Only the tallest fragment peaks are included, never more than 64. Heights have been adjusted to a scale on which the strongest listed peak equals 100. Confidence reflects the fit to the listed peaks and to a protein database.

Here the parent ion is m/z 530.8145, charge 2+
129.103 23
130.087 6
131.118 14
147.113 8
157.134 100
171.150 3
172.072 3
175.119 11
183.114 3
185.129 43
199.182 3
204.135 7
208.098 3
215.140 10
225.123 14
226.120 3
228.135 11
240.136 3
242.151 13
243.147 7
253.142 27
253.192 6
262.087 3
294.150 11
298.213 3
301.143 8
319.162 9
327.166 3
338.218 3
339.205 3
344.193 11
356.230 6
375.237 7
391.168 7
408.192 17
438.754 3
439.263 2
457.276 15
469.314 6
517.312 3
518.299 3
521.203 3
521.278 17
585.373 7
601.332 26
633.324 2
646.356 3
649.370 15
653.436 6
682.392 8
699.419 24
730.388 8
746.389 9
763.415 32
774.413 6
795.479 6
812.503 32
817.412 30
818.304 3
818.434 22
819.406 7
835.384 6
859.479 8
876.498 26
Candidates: {"AIINKINM(+15.99)K": "99%"}
Mods: oxidation on M8
Precursor mass error: +3.2 ppm
Fragment annotation:
129.103 → y1-H2O
130.087 → y1-NH3
147.113 → y1
157.134 → a2
185.129 → b2
228.135 → internal IN
243.147 → internal NK
262.087 → internal NM(+15.99)
294.150 → y2
298.213 → b3
344.193 → y3-CH4SO
356.230 → internal INK
375.237 → b7-H2O^2
391.168 → y3-NH3
408.192 → y3
438.754 → y7^2
457.276 → y4-CH4SO
469.314 → internal IINK
521.278 → y4
585.373 → y5-CH4SO
649.370 → y5
653.436 → b6
699.419 → y6-CH4SO
746.389 → y6-NH3
763.415 → y6
812.503 → y7-CH4SO
859.479 → y7-NH3
876.498 → y7

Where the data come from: Biological source: Homo sapiens. Protein cleavage by trypsin. Tandem mass spectra were obtained by HCD.